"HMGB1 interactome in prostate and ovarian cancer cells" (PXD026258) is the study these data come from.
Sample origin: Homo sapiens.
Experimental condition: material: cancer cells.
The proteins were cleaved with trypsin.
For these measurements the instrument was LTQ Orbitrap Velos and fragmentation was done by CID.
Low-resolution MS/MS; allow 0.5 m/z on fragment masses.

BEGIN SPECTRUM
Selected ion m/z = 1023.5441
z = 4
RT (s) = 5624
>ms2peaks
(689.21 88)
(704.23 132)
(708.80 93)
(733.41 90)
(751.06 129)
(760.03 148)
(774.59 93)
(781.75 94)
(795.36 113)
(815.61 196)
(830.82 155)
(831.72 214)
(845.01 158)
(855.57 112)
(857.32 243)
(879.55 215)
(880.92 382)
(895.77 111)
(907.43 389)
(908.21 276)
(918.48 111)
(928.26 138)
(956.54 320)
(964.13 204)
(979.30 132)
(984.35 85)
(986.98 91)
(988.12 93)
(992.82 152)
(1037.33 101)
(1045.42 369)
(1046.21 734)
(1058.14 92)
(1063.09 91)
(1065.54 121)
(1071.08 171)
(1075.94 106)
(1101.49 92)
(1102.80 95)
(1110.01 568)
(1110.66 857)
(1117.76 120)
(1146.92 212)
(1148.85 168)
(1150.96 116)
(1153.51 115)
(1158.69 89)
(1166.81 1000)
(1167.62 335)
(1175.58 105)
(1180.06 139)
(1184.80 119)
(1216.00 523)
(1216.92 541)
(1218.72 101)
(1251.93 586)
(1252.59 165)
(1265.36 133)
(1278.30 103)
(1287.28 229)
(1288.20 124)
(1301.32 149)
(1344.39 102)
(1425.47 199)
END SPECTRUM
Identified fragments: 907.43 (y17^2); 1045.42 (y19^2 +YL); 1110.01 (y20^2 +E); 1166.81 (y21^2 +L); 1216.00 (y22^2 +V); 1251.93 (y23^2 +A); 1287.28 (y24^2 +A); 1425.47 (y26^2 +YL); 918.48 (b9); 760.03 (b15^2); 795.36 (b16^2 +A); 880.92 (b18^2 +AV)
Peptide: GNYAERVGAGAPVYLAAVLEYLTAEILELAGNAARDNKK - 90%
Modified residues: none; Molecular formula: C182H292N50O57; Precursor error: -0.4 ppm; Explained intensity: 34%; Bond coverage: 9 of 38; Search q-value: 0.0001